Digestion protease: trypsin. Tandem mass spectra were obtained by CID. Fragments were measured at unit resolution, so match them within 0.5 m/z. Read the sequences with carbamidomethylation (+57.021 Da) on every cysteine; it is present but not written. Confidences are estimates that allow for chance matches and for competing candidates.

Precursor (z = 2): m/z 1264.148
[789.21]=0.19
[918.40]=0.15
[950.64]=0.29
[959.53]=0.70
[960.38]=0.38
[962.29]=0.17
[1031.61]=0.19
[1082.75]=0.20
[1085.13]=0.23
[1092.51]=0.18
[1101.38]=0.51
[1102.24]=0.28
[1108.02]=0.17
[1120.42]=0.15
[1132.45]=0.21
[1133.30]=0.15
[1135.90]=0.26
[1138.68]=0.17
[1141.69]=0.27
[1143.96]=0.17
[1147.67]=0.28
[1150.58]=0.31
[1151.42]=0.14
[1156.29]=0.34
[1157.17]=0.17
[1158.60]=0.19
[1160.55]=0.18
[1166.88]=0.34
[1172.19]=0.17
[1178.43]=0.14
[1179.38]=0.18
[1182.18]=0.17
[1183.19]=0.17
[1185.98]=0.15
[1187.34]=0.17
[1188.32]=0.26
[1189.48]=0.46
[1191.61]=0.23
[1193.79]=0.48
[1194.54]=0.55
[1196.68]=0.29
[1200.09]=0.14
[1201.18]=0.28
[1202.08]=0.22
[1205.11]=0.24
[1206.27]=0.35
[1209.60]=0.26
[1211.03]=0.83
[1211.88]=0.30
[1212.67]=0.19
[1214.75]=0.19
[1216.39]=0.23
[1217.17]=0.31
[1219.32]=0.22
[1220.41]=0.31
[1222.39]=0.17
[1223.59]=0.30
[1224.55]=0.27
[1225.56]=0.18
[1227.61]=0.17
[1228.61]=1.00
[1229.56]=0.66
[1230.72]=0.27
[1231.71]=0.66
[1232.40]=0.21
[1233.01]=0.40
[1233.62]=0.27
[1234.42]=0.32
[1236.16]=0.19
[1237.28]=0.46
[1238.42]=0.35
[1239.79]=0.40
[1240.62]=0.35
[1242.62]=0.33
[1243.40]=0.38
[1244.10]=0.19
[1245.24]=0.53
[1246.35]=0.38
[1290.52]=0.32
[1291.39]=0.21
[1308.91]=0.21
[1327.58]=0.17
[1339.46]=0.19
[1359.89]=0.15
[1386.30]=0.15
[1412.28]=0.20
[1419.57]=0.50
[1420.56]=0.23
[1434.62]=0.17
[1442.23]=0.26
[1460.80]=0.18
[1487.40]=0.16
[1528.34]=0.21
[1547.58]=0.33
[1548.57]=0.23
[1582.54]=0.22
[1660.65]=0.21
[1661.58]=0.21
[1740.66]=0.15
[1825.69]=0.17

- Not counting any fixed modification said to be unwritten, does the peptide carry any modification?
  The answer is no.

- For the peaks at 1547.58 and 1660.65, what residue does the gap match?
  They sit 113.07 apart, and that matches leucine or isoleucine (L/I) (residue mass 113.08).

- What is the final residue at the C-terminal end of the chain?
  Lysine (K).

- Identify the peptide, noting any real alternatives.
  AYFLDGSLLKETGTLESQLEANK (prob. 99%)

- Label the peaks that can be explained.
  789.21: y7
918.40: y8
959.53: y18++
962.29: b9-H2O
1132.45: y10
1133.30: y10 isotope
1189.48: y11
1228.61: y22++
1290.52: y12
1291.39: y12 isotope
1419.57: y13
1420.56: y13 isotope
1547.58: y14
1548.57: y14 isotope
1660.65: y15
1661.58: y15 isotope

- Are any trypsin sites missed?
  Count: 1. Location: after K10.